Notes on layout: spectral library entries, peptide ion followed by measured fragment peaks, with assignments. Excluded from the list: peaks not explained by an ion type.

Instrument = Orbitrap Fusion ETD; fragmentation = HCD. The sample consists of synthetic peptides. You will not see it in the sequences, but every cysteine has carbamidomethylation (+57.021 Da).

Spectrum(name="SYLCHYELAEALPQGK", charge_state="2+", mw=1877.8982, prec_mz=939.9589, mz=[110.071,129.102,147.113,198.123,204.134,223.107,226.118,251.102,283.139,298.096,314.180,315.166,332.192,364.186,411.234,412.221,429.245,524.216,542.335,590.203,613.366,633.284,661.276,678.347,742.413,758.364,796.349,806.330,813.450,814.900,815.391,824.343,926.531,931.456,953.374,1038.478,1055.578,1066.459,1137.500,1218.638,1266.548,1337.577,1355.703,1450.662], h=[0.05,0.04,0.04,0.02,0.17,0.07,0.21,0.14,0.08,0.04,0.04,0.07,0.06,0.05,0.10,0.04,1.00,0.02,0.09,0.02,0.06,0.09,0.10,0.06,0.04,0.04,0.05,0.02,0.07,0.03,0.02,0.14,0.04,0.02,0.16,0.02,0.08,0.17,0.11,0.07,0.12,0.20,0.04,0.12], annotation=["imm(H)","y1-18","y1","internal PQ-28","y2","a2","internal PQ","b2","internal PQG","internal CH","y3-18","y3-17","y3","b3","y4-18","y4-17","y4","b4","y5","internal CHYE","y6","a5","b5","y12^2","y7","y13^2","a6","b6-18","y8","y14^2","y14^2+i","b6","y9","precursor-17^2","b7","a8","y10","b8","b9","y11","b10","b11","y12","b12"])
How sure: very high, 99%

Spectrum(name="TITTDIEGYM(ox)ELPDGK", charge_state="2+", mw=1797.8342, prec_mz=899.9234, mz=[129.102,130.086,136.076,175.107,185.092,187.144,203.102,204.134,213.087,215.139,270.108,277.085,298.177,300.118,316.186,318.129,319.162,390.169,398.203,399.222,416.213,431.211,497.169,514.251,529.299,532.262,627.333,658.341,741.380,805.381,961.466,968.436,1025.460,1090.500,1136.490,1154.502,1267.577,1318.599,1382.611,1483.663,1520.700,1584.704], h=[0.04,0.03,0.08,0.03,0.07,0.67,0.04,0.22,0.03,0.32,0.03,0.04,0.05,0.12,0.10,0.18,0.09,0.04,0.13,0.04,1.00,0.06,0.05,0.11,0.14,0.12,0.04,0.07,0.05,0.09,0.12,0.06,0.27,0.13,0.05,0.22,0.08,0.04,0.08,0.05,0.05,0.08], annotation=["y1-18","y1-17","imm(Y)","internal TT-28","internal PD-28","a2","internal TT","y2","internal PD","b2","internal PDG","internal M(ox)E","b3-18","internal TTD-18","b3","internal TTD","y3","internal M(ox)EL","y4-18","b4-18","y4","internal ITTD","internal EGYM(ox)","b5-18","y5","b5","b6-18","y6","y7-64","y7","y9-64","y8","y9","y10-64","y10-18","y10","y11","y12-64","y12","y13","y14-64","y14"])
How sure: very high, 99%